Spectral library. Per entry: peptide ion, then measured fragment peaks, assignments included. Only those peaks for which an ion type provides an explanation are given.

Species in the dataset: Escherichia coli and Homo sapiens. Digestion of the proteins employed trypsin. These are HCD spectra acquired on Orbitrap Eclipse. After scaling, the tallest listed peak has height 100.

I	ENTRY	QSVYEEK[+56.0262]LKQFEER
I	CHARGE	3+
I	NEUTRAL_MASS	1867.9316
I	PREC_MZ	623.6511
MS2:
120.081 [35] <Imm-F>, 136.076 [86] <Imm-Y>, 175.119 [28] <y1>, 198.087 [11] <b2-18>, 304.162 [21] <y2>,
567.320 [20] <y8^2>, 580.274 [17] <y4>, 617.648 [100] <precursor-18^3>, 631.841 [33] <y9^2>, 687.358 [24] <y10-18^2>,
696.362 [49] <y10^2>, 708.332 [31] <y5>, 777.894 [71] <y11^2>, 827.429 [24] <y12^2>, 836.428 [36] <y6>,
870.943 [11] <y13^2>, 949.509 [23] <y7>
Match probability: 90%

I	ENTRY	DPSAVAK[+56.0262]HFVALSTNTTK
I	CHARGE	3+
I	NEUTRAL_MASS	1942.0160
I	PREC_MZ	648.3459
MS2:
110.071 [25] <Imm-H>, 120.081 [30] <Imm-F>, 129.102 [20] <y1-18>, 147.113 [17] <y1>, 185.092 [89] <a2>,
213.087 [45] <b2>, 282.109 [66] <b3-18>, 300.120 [45] <b3>, 353.146 [53] <b4-18>, 371.157 [24] <b4>,
470.226 [19] <b5>, 564.300 [19] <y5>, 609.829 [30] <y11^2>, 610.004 [17] <y17^3>, 610.334 [40] <y11^2 M+1>,
651.332 [56] <y6>, 701.887 [25] <y12^2>, 737.408 [54] <y13^2>, 764.416 [42] <y7>, 786.942 [61] <y14^2>,
822.460 [43] <y15^2>, 835.451 [100] <y8>, 934.521 [61] <y9>, 1081.589 [60] <y10>, 1218.647 [44] <y11>
Match probability: 90%